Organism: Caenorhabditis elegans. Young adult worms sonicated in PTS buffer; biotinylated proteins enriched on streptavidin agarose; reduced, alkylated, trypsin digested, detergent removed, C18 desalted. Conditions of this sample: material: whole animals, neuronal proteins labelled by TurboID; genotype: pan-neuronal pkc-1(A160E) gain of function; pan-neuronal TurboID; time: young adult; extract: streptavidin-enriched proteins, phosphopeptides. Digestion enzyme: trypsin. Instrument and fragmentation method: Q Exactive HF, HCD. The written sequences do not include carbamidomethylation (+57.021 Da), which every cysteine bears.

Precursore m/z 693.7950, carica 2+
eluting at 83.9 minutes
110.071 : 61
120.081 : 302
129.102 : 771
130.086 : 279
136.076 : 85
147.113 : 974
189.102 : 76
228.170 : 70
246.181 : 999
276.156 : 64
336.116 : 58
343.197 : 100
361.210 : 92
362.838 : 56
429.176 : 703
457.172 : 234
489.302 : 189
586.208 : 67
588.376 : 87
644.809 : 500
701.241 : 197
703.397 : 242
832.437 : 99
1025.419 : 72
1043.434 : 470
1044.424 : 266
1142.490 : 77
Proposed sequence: [Gln->pyro-Glu]-QES[Phospho]FEDVKDVK, 0.99
Modifications: cyclisation to pyroglutamate on the N-terminus and phosphorylation on S3; Calculated monoisotopic mass: 1385.5752 Da; Precursor error: +0.2 ppm; Explained intensity: 80%; Bond coverage: 7 of 10; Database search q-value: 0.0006; Precursor neutral mass: 1385.575 Da
Ions assigned: 147.113 = y1 +K | 246.181 = y2 +V | 361.210 = y3 +D | 489.302 = y4 +K | 588.376 = y5 +V | 703.397 = y6 +D | 832.437 = y7 +E | 129.102 = y1-18 | 130.086 = y1-17 | 228.170 = y2-18 | 343.197 = y3-18 | 457.172 = b4-98 | 586.208 = b5-98 | 701.241 = b6-98 | 1043.434 = b9-98 | 1142.490 = b10-98 | 644.809 = parent-98^2 | 120.081 = Imm-F